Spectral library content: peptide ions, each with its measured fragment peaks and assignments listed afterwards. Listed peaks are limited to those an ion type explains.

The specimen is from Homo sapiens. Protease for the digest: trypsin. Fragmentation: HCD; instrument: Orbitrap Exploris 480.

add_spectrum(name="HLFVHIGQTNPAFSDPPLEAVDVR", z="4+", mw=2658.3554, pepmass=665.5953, mzs=[120.08, 141.10, 169.10, 175.12, 207.11, 216.10, 223.16, 235.11, 251.15, 274.19, 306.14, 449.75, 498.28, 508.28, 518.22, 559.32, 565.30, 574.30, 622.83, 634.34, 658.35, 688.36, 783.43, 801.45, 804.44, 832.91, 898.50, 995.55, 1042.52, 1147.60], intensities=[100, 7, 11, 23, 8, 7, 10, 7, 19, 57, 12, 9, 30, 7, 10, 9, 15, 65, 12, 7, 27, 23, 11, 14, 7, 7, 41, 30, 12, 13], ann=["imm F", "internal-PA-CO", "internal-PA", "y1", "internal-FS-CO", "internal-TN", "a2", "internal-FS", "b2", "y2", "internal-AFS", "y8²⁺", "y9²⁺", "b9-H2O²⁺", "internal-PAFSD", "y5", "b10-H2O²⁺", "b10²⁺", "b11²⁺", "b5", "b12²⁺", "y6", "y7-H2O", "y7", "b7", "b15²⁺", "y8", "y9", "b19-NH3²⁺", "b10"])
ID confidence: 0.99

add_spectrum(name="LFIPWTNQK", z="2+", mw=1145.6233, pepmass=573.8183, mzs=[120.08, 129.10, 147.11, 159.09, 233.16, 261.16, 387.20, 389.21, 490.26, 499.23, 627.28, 658.33, 676.34, 756.37, 773.39, 886.47], intensities=[88, 19, 11, 9, 100, 84, 35, 16, 24, 6, 7, 7, 24, 11, 95, 14], ann=["imm F", "y1-H2O", "y1", "imm W", "a2", "b2", "y6²⁺", "y3", "y4", "internal-PWTN", "internal-PWTNQ", "y5-H2O", "y5", "y6-NH3", "y6", "y7"])
ID confidence: 0.99